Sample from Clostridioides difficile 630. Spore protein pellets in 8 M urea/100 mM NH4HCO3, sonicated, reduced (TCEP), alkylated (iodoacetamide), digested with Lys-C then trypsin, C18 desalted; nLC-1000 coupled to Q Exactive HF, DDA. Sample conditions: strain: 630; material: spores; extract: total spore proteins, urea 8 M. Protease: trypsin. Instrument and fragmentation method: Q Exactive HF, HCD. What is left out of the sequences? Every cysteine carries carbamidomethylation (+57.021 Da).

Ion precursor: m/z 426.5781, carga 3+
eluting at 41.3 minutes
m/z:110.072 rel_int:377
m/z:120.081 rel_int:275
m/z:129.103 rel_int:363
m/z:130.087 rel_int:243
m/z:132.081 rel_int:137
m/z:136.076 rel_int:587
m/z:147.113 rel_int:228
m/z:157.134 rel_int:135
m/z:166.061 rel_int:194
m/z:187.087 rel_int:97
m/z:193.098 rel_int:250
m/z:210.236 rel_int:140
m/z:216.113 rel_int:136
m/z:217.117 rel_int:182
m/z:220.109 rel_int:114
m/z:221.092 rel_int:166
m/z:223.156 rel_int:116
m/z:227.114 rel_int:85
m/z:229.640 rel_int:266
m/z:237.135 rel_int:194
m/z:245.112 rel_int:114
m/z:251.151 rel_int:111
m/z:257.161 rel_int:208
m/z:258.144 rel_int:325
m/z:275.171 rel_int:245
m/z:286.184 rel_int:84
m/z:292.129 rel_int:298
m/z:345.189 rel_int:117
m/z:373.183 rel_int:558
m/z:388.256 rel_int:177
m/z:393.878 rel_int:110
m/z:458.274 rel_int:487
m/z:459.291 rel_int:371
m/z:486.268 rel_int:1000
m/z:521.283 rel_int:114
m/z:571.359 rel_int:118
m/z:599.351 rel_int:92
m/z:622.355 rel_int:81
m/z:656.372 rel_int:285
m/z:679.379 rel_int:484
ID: SREIIGYAIQK
Posterior probability: 99%
Taxon: Clostridioides difficile
Precursor neutral mass: 1276.712 Da
Residues whose order the peaks leave open: S1-E3
Peak identities:
m/z 147.113: y1 +K
m/z 275.171: y2 +Q
m/z 388.256: y3 +I
m/z 459.291: y4 +A
m/z 622.355: y5 +Y
m/z 679.379: y6 +G
m/z 373.183: b3 +SRE
m/z 486.268: b4 +I
m/z 599.351: b5 +I
m/z 656.372: b6 +G
m/z 129.103: y1-H2O
m/z 130.087: y1-NH3
m/z 257.161: y2-H2O
m/z 258.144: y2-NH3
m/z 227.114: b2-NH3
m/z 345.189: a3
m/z 458.274: a4
m/z 571.359: a5
m/z 193.098: int(GY-CO)
m/z 221.092: int(GY)
m/z 292.129: int(GYA)
m/z 136.076: imm(Y)